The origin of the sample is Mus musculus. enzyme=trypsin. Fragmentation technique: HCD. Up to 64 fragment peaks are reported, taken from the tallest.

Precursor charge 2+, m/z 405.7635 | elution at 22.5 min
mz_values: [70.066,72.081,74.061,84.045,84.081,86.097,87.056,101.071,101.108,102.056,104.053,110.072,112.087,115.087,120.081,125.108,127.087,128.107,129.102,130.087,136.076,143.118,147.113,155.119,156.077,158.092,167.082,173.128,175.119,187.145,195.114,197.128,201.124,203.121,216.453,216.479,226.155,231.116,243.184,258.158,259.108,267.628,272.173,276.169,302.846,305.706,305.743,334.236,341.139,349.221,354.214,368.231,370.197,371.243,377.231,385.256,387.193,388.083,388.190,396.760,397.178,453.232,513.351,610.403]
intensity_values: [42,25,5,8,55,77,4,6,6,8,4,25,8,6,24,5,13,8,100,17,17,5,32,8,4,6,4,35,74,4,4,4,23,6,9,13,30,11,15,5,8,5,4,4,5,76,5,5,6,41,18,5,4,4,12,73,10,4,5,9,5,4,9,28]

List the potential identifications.
LSPKPLR (fairly confident, 95%)

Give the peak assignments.
immonium P (70.066), immonium K-NH3 (84.081), immonium L/I (86.097), immonium K (101.108), immonium R-NH3 (112.087), y1-NH3+ (158.092), a2+ (173.128), y1+ (175.119), b2+ (201.124), internal-PK (226.155), y5++ (305.706), y6++ (349.221), y3-NH3+ (368.231), y3+ (385.256), prec-H2O++ (396.760), y4+ (513.351), y5+ (610.403)

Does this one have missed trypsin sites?
None were missed.

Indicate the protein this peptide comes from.
Pleckstrin homology domain-containing family F member 1 (Plekhf1, Q3TB82), residues 196 to 202.

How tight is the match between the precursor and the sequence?
With a calculated m/z of 405.7634, the error comes to +0.2 ppm.

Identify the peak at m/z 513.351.
The peak at m/z 513.351 is assigned to y4+, which represents the last 4 residues (KPLR), charge 1+.